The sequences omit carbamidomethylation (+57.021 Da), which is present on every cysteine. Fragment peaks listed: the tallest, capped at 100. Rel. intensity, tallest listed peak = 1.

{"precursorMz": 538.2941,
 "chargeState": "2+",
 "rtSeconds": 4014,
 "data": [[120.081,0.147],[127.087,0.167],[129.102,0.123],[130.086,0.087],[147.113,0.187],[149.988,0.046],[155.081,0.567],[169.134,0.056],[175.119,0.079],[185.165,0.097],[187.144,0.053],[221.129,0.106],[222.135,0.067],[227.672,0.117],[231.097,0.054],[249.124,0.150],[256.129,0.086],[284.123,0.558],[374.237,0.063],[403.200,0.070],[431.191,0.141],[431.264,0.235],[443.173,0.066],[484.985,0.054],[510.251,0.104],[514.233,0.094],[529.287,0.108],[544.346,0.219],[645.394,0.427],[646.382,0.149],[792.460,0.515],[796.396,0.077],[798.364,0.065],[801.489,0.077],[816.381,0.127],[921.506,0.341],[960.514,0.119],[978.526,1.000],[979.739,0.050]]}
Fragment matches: y9 (978.526), b2 (155.081), b3 (284.123), y7 (792.460), y6 (645.394), y8 (921.506), y4 (431.264), y5 (544.346), y1 (147.113), a2 (127.087), FT internal (249.124), imm F (120.081), b4 (431.191), b8 (816.381), y1-H2O (129.102), y9-H2O (960.514), p-H2O++ (529.287), FT-CO internal (221.129), b5-H2O (514.233), y1-NH3 (130.086), a3 (256.129), a4 (403.200), y3 (374.237)
Candidate: PGEFTLGNIK
Confidence: 0.99
PTMs: none; Chemical formula: C49H78N12O15; Precursor error: +2.5 ppm; Share of listed intensity explained: 82%; Bonds covered: 9 of 9; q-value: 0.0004; Organism: Homo sapiens; Neutral mass: 1074.574 Da; Peptide ends: one end was not made by the enzyme; Order taken from the database: none

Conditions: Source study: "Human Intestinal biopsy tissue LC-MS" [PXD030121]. The sample was obtained from Homo sapiens. Biopsy ground in liquid nitrogen, TCA/acetone precipitation, urea solubilisation, reduction/alkylation, trypsin digestion; EASY-nLC 1200 nanoflow LC, Orbitrap Exploris 480, label-free. Sample conditions: material: colon biopsy tissue; clinical group: severe ulcerative colitis; treatment: none (no infliximab history). Digestion protease: trypsin. Fragmentation was carried out by HCD, with Orbitrap Exploris 480 as the instrument.